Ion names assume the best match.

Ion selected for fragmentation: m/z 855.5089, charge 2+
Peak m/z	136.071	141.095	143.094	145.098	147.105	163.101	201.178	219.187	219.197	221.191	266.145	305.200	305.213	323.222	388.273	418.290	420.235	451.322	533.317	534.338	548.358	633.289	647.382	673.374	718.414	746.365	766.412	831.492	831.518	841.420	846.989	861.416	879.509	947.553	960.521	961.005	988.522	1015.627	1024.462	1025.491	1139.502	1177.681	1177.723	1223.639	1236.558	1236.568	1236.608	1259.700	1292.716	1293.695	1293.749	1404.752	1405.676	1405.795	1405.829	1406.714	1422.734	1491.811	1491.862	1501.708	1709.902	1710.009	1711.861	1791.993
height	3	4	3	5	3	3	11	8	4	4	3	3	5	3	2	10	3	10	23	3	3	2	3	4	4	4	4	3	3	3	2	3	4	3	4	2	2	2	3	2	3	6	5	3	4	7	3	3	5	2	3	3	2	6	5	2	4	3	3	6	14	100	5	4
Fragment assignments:
mz,ion
451.32,y1
766.41,y4
879.51,y5
1177.68,y8
1292.72,y9
418.29,b1
533.32,b2
647.38,b3
718.41,b4
831.49,b5
1015.63,b7
1259.70,b9
846.99,precursor-NH3++
1710.01,precursor
305.21,cleaved tag
Match: [+304.2054]-LN[+0.9840]NAILAEDK[+304.2054]
P(correct): 99%
Bond coverage: 8 of 9
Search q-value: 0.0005
Source protein: Adenosine kinase (Ahy_A02g005504, A0A445E7D6)

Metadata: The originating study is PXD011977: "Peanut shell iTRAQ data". Sampled organism(s): Arachis hypogaea. Conditions of this sample: run type: fraction series; material: shell; extract: high-pH reversed-phase peptide fraction; itraq channels: mixed treatment conditions. Protease for the digest: trypsin. Spectra were acquired on TripleTOF 5600.